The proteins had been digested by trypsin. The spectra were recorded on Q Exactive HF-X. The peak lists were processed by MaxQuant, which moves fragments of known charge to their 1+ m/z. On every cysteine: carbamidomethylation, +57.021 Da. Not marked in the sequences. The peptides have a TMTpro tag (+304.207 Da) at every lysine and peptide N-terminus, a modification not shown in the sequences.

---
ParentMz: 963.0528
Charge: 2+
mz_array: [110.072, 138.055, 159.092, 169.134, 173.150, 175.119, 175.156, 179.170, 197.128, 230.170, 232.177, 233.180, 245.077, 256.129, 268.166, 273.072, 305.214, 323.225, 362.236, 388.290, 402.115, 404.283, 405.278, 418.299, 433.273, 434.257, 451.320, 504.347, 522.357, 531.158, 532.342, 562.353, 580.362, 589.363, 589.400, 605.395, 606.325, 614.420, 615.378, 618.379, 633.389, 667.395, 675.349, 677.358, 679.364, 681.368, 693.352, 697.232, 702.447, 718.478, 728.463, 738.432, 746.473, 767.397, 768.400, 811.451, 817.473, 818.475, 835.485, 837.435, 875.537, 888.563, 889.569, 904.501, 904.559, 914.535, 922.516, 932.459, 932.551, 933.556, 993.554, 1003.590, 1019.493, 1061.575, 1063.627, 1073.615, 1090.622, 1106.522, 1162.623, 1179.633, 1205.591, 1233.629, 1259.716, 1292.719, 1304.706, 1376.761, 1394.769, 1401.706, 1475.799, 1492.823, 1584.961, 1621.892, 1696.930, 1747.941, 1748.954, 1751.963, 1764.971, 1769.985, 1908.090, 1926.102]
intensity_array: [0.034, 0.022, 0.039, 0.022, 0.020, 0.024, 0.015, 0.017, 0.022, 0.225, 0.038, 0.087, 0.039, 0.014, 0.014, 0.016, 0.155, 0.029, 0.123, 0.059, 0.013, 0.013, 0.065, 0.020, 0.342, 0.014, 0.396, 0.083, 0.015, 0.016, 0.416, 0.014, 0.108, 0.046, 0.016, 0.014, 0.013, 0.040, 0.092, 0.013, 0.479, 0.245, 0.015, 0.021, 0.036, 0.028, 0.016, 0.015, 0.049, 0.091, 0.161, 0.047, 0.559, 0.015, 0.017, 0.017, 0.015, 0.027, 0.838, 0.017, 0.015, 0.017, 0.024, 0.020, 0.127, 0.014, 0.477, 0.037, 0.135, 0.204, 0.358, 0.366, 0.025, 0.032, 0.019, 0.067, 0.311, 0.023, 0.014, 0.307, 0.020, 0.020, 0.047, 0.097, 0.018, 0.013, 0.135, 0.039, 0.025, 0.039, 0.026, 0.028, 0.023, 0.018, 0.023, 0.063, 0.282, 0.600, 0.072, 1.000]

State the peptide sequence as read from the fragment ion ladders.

A neutral mass of 1924.091 Da follows from the precursor at m/z 963.0528 with charge 2+.

y ladder as read from the C-terminus, with water plus a proton (19.018) as the base:
y1 451.320: +432.302 = K(+304.21)
y2 580.362: +129.042 = E
y3 667.395: +87.033 = S
y4 738.432: +71.037 = A
y5 835.485: +97.053 = P
y6 922.516: +87.031 = S
y7 993.554: +71.038 = A
y8 1179.633: +186.079 = W
y9 1292.719: +113.086 = L/I
y11 1492.823: +200.104 = a gap consistent with L/I + S, or T + V
Difference between MH+ and the last y ion: 432.28 = a gap consistent with Q, or A + G, after taking off the terminal +304.21

b-ion series, N-terminus onward, starting at 1.007 (a proton):
b1 362.236: +361.229 = G with the terminal +304.21
b2 433.273: +71.037 = A
b3 532.342: +99.069 = V
b4 633.389: +101.047 = T
b5 746.473: +113.084 = L/I
b6 932.551: +186.078 = W
b7 1003.590: +71.039 = A
b8 1090.622: +87.032 = S

Answer: the peptide is GAVTLWASPASEK, with calculated mass 1924.092 Da. Caveat: nothing in these steps tells L from I.

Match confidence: 99%
What each peak is: {"159.092": "Imm-W", "256.129": "internal-ASP", "305.214": "cleaved tag", "362.236": "b1", "405.278": "a2", "433.273": "b2", "451.320": "y1", "504.347": "a3", "532.342": "b3", "562.353": "y2-H2O", "580.362": "y2", "605.395": "a4", "615.378": "b4-H2O", "633.389": "b4", "667.395": "y3", "718.478": "a5", "728.463": "b5-H2O", "738.432": "y4", "746.473": "b5", "817.473": "y5-H2O", "835.485": "y5", "904.501": "y6-H2O", "904.559": "a6", "914.535": "b6-H2O", "922.516": "y6", "932.551": "b6", "993.554": "y7", "1003.590": "b7", "1090.622": "b8", "1179.633": "y8", "1292.719": "y9", "1475.799": "y11-NH3", "1492.823": "y11"}